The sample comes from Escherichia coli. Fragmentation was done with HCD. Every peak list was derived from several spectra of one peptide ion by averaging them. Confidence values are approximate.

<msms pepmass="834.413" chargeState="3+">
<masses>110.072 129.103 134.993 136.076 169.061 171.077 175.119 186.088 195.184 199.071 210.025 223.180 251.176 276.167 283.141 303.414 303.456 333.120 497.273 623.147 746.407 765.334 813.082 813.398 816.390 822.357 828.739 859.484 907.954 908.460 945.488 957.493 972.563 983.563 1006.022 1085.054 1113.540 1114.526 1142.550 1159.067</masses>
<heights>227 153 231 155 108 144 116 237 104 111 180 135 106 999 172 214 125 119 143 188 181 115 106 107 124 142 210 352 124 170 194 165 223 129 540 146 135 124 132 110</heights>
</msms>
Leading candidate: GQM(+15.99)SAPVHSSFGW(+3.99)HLIELLDTR
How sure: 90%
Modifications: oxidation on M3 and oxidation to kynurenine on W13; Chemical formula: C110H169N31O34S; Calculated mass: 2500.2169 Da; Intensity explained: 57%; Order not shown by the fragments: G1-Q2, S4-A5, H8-H14, E17-D20
Interpreted peaks: 175.119 -> y1 | 276.167 -> y2 | 746.407 -> y6 | 859.484 -> y7 | 972.563 -> y8 | 907.954 -> y15^2 | 957.493 -> y16^2 | 1006.022 -> y17^2 | 1085.054 -> y19^2 | 186.088 -> b2 | 333.120 -> b3 | 765.334 -> b14^2 | 1113.540 -> b20^2 | 169.061 -> b2-17 | 813.082 -> precursor-64^3 | 828.739 -> precursor-17^3 | 110.072 -> imm. H | 908.460 -> y15^2 M+1